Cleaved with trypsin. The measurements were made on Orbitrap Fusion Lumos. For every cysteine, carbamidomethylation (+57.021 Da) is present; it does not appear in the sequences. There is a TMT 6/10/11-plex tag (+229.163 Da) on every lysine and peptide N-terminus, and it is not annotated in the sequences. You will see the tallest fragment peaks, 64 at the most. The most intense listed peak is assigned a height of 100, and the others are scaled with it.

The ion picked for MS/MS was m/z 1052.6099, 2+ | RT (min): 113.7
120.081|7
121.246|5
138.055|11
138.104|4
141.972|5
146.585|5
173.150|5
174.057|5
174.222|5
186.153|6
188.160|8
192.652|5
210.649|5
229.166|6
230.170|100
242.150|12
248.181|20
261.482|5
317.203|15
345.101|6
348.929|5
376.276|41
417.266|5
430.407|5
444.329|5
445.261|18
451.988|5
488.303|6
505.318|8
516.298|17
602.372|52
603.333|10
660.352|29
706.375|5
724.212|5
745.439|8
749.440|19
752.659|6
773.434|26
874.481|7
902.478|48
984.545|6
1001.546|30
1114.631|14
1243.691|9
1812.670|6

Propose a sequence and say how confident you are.
SQASGIEVIQLFPEK (99%)

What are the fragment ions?
120.081 is imm. F | 230.170 is tag ion | 242.150 is internal IQ | 317.203 is b1 | 376.276 is y1 | 417.266 is a2 | 445.261 is b2 | 488.303 is a3 | 505.318 is y2 | 516.298 is b3 | 602.372 is y3 | 603.333 is b4 | 660.352 is b5 | 745.439 is a6 | 749.440 is y4 | 773.434 is b6 | 874.481 is a7 | 902.478 is b7 | 1001.546 is b8 | 1114.631 is b9